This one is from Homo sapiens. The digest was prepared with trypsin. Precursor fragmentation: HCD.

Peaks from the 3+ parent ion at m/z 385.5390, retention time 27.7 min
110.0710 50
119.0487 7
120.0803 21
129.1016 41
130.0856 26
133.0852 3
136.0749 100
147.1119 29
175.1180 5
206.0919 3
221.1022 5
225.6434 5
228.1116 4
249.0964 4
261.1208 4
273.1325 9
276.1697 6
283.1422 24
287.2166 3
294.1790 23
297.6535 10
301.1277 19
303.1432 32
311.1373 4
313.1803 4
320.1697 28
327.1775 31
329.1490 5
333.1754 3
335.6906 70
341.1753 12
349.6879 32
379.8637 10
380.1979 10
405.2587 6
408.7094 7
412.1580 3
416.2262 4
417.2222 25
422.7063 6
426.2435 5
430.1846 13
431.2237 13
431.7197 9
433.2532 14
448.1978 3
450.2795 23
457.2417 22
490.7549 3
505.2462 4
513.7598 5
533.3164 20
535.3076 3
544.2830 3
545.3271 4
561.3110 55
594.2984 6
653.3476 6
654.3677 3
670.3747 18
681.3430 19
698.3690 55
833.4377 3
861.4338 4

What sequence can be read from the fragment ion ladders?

Precursor: m/z 385.5390; charge: 3+; neutral mass: 1153.595 Da.

y ions, from the C-terminus, starting at water plus a proton (19.018):
y1 147.1119: +128.0941 = K
y2 294.1790: +147.0671 = F
y3 457.2417: +163.0627 = Y
y4 594.2984: +137.0567 = H
Final y -> MH+: 560.30 = an open gap

Starting from a proton (1.007), the b series reads from the N-terminus:
b2 320.1697: +319.1624 = a gap, perhaps R + Y
b3 433.2532: +113.0835 = L/I
b4 561.3110: +128.0578 = Q
b5 698.3690: +137.0580 = H
b6 861.4338: +163.0648 = Y
Last b ion to MH+ minus water: 275.16 = a gap, perhaps F + K

That gives (319.1624 Da)LQHYFK; these steps do not settle the rest. L stands for leucine or isoleucine, which have the same mass.

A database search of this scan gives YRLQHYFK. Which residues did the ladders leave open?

319.1624: YR, 319.164 by calculation
Its calculated mass is 1153.603 Da, and the precursor gives 1153.595.

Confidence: 99%
Marked peaks:
imm H: 110.0710
imm F: 120.0803
y1-H2O: 129.1016
y1-NH3: 130.0856
imm Y: 136.0749
y1: 147.1119
internal HY-CO: 273.1325
y2-H2O: 276.1697
internal YF-CO: 283.1422
y2: 294.1790
y4++: 297.6535
internal HY: 301.1277
b2-NH3: 303.1432
internal YF: 311.1373
b2: 320.1697
b5-NH3++: 341.1753
b5++: 349.6879
precursor-NH3+++: 379.8637
precursor-NH3+++ iso1: 380.1979
a3: 405.2587
b3-NH3: 416.2262
b6-NH3++: 422.7063
b6++: 431.2237
b3: 433.2532
internal HYF: 448.1978
y3: 457.2417
a4: 533.3164
internal RLQH: 535.3076
b4-NH3: 544.2830
b4: 561.3110
y4: 594.2984
a5: 670.3747
b5-NH3: 681.3430
b5: 698.3690
a6: 833.4377
b6: 861.4338